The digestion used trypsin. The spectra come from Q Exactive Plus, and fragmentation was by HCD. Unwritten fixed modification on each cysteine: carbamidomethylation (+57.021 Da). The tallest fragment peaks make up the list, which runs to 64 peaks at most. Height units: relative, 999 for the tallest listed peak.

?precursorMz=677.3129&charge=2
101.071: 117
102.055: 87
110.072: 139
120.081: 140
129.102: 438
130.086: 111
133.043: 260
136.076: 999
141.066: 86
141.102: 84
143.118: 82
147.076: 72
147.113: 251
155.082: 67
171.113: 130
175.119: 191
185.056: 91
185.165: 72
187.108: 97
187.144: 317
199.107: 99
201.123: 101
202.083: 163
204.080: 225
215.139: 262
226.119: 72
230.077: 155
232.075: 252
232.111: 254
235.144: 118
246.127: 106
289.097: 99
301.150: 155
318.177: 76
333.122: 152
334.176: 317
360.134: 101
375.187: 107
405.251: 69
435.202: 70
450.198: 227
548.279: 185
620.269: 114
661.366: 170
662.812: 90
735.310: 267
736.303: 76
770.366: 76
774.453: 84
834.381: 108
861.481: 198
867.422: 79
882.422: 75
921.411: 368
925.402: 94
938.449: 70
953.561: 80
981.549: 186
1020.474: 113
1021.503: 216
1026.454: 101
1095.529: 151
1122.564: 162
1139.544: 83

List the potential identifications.
CATCSLLTQGSR
Chance of being right: 99%
Lower-ranked matches: none found

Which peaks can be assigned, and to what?
y1 175.12
y5 548.28
y6 661.37
y7 774.45
y8 861.48
y9 1021.50
y10 1122.56
b2 232.08
b3 333.12
a1 133.04
a2 204.08
imm Q 101.07

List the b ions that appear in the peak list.
b2 and b3.

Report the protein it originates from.
VSP (GL50803_00137707, A8BBH5, Giardia intestinalis), residues 271 to 282 (shared; other genes: 3).